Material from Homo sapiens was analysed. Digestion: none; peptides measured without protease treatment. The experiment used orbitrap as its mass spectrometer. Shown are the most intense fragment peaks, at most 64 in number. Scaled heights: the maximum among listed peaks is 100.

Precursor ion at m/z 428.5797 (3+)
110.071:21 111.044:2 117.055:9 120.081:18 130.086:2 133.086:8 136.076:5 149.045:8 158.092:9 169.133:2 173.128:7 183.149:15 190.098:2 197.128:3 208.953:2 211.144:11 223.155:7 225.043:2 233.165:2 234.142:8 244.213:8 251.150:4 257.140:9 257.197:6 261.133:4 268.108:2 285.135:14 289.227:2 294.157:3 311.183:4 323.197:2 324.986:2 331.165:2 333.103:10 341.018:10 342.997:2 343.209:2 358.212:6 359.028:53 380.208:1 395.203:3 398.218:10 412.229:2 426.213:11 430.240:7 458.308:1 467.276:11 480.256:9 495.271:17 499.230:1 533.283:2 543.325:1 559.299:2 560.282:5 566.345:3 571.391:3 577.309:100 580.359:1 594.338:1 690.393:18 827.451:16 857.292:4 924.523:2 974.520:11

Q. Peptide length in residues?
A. 11 residues.

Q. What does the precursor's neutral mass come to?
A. Applying (m/z − 1.00728) × 3 yields 1282.717 Da.

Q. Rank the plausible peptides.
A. VPIFHIPGRTF
Confidence: 99%

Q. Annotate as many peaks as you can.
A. 577.309 y5, 110.071 imm H, 120.081 imm F, 690.393 y6, 495.271 int(PIFH), 827.451 y7, 974.520 y8, 398.218 int(IFH), 480.256 y4, 358.212 int(PIF), 560.282 y5-NH3, 311.183 int(PGR), 197.128 b2, 566.345 a5, 559.299 y5-H2O, 169.133 a2, 412.229 int(PGRT), 594.338 b5

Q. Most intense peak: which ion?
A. Assignment for m/z 577.309: y5, i.e. the last 5 residues (PGRTF), charge 1+.

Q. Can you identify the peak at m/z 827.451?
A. m/z 827.451 is identified as y7, representing the last 7 residues (HIPGRTF), charge 1+.

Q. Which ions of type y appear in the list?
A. y4, y5, y6, y7 and y8.